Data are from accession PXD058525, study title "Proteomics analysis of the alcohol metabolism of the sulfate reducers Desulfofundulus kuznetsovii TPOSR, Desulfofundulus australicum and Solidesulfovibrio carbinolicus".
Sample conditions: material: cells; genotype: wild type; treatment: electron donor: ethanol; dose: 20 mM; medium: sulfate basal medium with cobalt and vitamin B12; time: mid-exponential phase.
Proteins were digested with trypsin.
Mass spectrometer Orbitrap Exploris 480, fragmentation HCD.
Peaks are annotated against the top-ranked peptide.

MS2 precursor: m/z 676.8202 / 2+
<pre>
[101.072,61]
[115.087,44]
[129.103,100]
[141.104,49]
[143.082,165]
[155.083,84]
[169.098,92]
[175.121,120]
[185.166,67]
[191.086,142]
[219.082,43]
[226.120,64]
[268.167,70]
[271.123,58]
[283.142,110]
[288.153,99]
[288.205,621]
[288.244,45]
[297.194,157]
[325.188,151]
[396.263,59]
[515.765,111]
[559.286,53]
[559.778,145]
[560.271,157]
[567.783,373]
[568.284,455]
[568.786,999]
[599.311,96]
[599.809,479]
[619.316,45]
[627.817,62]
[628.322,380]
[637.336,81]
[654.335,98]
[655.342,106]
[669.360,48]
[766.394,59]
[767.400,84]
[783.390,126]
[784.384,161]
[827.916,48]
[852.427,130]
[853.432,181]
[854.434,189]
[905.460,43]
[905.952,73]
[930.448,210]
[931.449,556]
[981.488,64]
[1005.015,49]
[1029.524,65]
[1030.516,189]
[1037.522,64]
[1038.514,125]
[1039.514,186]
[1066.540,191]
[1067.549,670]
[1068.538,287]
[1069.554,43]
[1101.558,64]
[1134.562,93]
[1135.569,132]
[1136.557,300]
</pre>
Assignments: 175.121 = y1 +R, 637.336 = y5, 852.427 = y7 +SQ, 1134.562 = y10 +PGQ, 567.783 = y10++, 219.082 = b2 +SM, 191.086 = a2, 101.072 = immonium Q, 568.284 = y10++ iso1, 1135.569 = y10 iso1
Peptide matches:
1) SMPGQSQFSVER, 90%
Modified residues: none
Precursor error: +5.0 ppm
Cleavages seen: 4 of 11
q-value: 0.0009
Observed mass: 1351.626 Da
Order not shown by the fragments: S1-M2, P3-Q5, S6-Q7, F8-E11
Probably mixed in: VGPAVFEHDNIR [z=2] - 288.205 = y2, 325.188 = b4, 654.335 = y5, 930.448 = y7, 1029.524 = y8